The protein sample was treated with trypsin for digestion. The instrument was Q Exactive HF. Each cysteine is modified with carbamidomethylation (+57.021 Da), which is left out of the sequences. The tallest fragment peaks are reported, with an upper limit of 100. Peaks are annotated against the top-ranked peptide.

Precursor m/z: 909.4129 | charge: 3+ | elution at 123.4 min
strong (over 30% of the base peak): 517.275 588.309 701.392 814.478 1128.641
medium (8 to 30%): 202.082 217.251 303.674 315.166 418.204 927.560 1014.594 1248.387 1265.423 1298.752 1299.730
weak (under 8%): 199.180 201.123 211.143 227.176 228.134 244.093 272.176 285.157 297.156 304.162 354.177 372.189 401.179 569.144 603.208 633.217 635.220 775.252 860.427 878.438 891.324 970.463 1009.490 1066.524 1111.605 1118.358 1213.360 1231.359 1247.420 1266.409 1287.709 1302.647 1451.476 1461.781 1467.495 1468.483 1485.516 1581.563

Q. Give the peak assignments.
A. IL-CO internal 199.180; SI internal 201.123; NS internal 202.082; IL internal 227.176; IN internal 228.134; NE internal 244.093; GIN internal 285.157; INS-H2O internal 297.156; y2 304.162; INS internal 315.166; GINS internal 372.189; y3-NH3 401.179; y3 418.204; y4 517.275; y5 588.309; b6 603.208; y6 701.392; b8 775.252; y7 814.478; y8 927.560; y9 1014.594; y10-NH3 1111.605; b11 1118.358; y10 1128.641; b12-H2O 1247.420; b12-NH3 1248.387; b12 1265.423; y12 1298.752; y13 1461.781; b14-H2O 1467.495; b14-NH3 1468.483; b14 1485.516; b15-NH3 1581.563

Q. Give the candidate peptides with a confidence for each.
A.
1. SGDDNNGDNDNFYGINSILLAVNER	secure

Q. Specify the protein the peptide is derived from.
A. Adhesin (IGS65_004350, A0AAX1K4J4), residues 108 to 132.

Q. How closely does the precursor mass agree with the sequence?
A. Against the calculated m/z of 909.4145, the error is -1.7 ppm.